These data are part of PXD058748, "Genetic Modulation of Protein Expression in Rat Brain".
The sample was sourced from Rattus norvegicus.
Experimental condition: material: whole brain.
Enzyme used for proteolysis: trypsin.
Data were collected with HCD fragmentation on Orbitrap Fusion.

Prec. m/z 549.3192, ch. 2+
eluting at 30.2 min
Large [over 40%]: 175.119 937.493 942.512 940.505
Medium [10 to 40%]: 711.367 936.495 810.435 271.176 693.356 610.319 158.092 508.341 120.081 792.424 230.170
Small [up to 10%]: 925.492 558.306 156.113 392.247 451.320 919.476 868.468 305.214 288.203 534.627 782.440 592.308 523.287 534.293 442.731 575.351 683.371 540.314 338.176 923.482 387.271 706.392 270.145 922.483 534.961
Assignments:
y1 175.119
y2 288.203
y3 387.271
y5 575.351
y6 706.392
b1 392.247
b2 523.287
b3 610.319
b4 711.367
b5 810.435
y1-NH3 158.092
y2-NH3 271.176
b3-H2O 592.308
b4-H2O 693.356
b5-H2O 792.424
a4 683.371
a5 782.440
p-H2O²⁺ 540.314
tag ion 305.214
Best match: (tmtpro)-SMSTVIR
Match probability: 0.99
Mods: a TMTpro tag on the N-terminus
Matched intensity: 46%
Stretches of unproven order: none